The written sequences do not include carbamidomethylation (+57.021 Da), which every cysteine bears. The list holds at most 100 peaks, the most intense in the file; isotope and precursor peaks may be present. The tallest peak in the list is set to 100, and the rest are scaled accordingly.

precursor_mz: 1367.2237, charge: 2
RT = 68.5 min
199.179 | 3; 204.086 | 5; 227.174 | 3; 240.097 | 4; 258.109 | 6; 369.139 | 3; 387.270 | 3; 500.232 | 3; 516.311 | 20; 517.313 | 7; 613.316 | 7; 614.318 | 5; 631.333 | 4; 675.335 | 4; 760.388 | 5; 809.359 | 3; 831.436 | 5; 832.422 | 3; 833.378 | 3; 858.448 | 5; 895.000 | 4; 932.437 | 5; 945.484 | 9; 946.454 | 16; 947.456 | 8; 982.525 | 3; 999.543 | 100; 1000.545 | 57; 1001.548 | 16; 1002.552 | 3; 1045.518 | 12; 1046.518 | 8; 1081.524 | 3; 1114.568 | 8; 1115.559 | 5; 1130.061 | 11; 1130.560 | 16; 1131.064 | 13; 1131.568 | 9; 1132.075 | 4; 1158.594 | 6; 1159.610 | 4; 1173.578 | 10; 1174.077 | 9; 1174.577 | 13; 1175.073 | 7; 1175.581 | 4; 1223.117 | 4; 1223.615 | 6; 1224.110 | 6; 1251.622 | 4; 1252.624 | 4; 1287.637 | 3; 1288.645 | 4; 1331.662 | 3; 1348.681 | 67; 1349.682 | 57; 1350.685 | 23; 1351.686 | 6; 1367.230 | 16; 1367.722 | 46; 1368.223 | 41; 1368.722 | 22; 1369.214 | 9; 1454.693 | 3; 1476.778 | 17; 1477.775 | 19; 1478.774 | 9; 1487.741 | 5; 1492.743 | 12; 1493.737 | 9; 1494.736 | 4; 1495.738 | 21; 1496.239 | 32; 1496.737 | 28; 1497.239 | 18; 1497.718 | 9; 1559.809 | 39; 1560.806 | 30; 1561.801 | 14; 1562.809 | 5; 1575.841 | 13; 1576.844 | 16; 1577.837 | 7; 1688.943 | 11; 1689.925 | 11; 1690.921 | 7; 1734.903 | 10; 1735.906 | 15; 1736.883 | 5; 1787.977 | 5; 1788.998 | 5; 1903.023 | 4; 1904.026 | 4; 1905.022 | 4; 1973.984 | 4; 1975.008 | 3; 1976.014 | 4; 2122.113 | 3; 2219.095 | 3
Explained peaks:
387.270: y3 +VLR
516.311: y4 +E
631.333: y5 +D
999.543: y9
1114.568: y10 +D
1251.622: y11 +H
1348.681: y12 +P
1476.778: y13 +K
1575.841: y14 +V
1688.943: y15 +I
1787.977: y16 +V
227.174: b2 +LL
613.316: b5 +EQE
760.388: b6 +F
831.436: b7 +A
946.454: b8 +D
1045.518: b9 +V
1158.594: b10 +I
1734.903: b15
1903.023: b17 +PA
982.525: y9-NH3
1331.662: y12-NH3
199.179: a2
1367.230: p++
240.097: EQ-H2O internal
258.109: EQ internal
500.232: LEQE internal
517.313: y4 M+1
614.318: b5 M+1
947.456: b8 M+1
1000.545: y9 M+1
1001.548: y9 M+2
1002.552: y9 M+3
1046.518: b9 M+1
1252.624: y11 M+1
1349.682: y12 M+1
1350.685: y12 M+2
1351.686: y12 M+3
1367.722: p++ M+1
1368.223: p++ M+2
1368.722: p++ M+3
1477.775: y13 M+1
1478.774: y13 M+2
1576.844: y14 M+1
1577.837: y14 M+2
1735.906: b15 M+1
1904.026: b17 M+1
1905.022: b17 M+2
Sequences that fit:
1) LLEQEFADVIVKPHDPATVDEVLR	almost certain
Elemental formula: C123H197N31O39
Calculated mass: 2732.4385 Da
Precursor error: -2.1 ppm
Matched intensity: 62%
Cleavages seen: 16 of 23
Order not shown by the fragments: E3-E5, P16-A17, T18-V19, V22-R24

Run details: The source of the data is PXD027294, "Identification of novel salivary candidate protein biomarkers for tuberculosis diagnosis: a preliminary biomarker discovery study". The sample derives from Homo sapiens. Experimental condition: material: saliva. Digest: trypsin. Spectra were acquired by HCD fragmentation; the instrument was Q Exactive.